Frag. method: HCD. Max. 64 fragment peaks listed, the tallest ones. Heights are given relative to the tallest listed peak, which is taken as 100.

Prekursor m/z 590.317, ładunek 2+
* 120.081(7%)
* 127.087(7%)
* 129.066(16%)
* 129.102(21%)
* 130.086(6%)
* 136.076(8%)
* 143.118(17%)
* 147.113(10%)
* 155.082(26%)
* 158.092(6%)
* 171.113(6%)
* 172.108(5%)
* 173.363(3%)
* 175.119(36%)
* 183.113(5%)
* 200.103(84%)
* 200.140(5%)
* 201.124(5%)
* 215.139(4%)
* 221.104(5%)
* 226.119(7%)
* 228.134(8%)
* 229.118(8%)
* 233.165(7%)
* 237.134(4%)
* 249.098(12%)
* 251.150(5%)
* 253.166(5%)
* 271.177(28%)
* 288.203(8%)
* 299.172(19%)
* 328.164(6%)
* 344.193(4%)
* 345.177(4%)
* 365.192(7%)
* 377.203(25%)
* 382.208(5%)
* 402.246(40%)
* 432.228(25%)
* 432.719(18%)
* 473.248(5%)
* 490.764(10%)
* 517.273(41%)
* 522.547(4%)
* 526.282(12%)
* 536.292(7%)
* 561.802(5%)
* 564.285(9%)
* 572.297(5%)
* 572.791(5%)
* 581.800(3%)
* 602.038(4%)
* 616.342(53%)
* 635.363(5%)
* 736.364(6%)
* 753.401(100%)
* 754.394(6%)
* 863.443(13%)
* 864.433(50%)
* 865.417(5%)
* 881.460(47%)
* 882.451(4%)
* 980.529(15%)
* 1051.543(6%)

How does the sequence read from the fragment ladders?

The precursor appears at m/z 590.317 with charge 2+; its neutral mass is 1178.619 Da.

y ladder, starting at 19.018 for water plus a proton, read from the C-terminus:
y1 175.119: +156.101 = R
y2 288.203: +113.084 = L/I
y3 402.246: +114.043 = N
y4 517.273: +115.027 = D
y5 616.342: +99.069 = V
y6 753.401: +137.059 = H
y7 881.460: +128.059 = Q
y8 980.529: +99.069 = V
MH+ exceeds the last y ion by 199.10, corresponding to tentatively A + Q, order unknown

b ladder from the N-terminus, baseline proton = 1.007:
b(n) 129.066: +128.059 = tentatively Q, or A + G, order unknown
b(n) 200.103: +71.037 = A
b(n) 299.172: +99.069 = V
b(n) 564.285: +265.113 = tentatively H + Q, order unknown

These singly charged ions give only part of the sequence: [128.059 Da]AVQHVDNLR. Mass does not tell L from I, so L stands for either.

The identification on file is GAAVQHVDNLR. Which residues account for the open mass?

128.059 = GA (calculated 128.059)
Whole peptide: calculated 1178.616 Da, measured 1178.619.

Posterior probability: 0.99
Peak annotations: b2 = 129.066, int(AV-CO) = 143.118, y1-NH3 = 158.092, int(AV) = 171.113, a3 = 172.108, y1 = 175.119, b3 = 200.103, int(VQ-CO) = 200.140, int(VQ) = 228.134, int(HV) = 237.134, y2-NH3 = 271.177, y2 = 288.203, b4 = 299.172, int(VQH) = 365.192, y6 2+ = 377.203, y3 = 402.246, y7-H2O 2+ = 432.228, y7-NH3 2+ = 432.719, y8 2+ = 490.764, y4 = 517.273, y9 2+ = 526.282, a6 = 536.292, y10 2+ = 561.802, b6 = 564.285, parent-NH3 2+ = 581.800, y5 = 616.342, y6 = 753.401, y7-H2O = 863.443, y7-NH3 = 864.433, y7 = 881.460, y8 = 980.529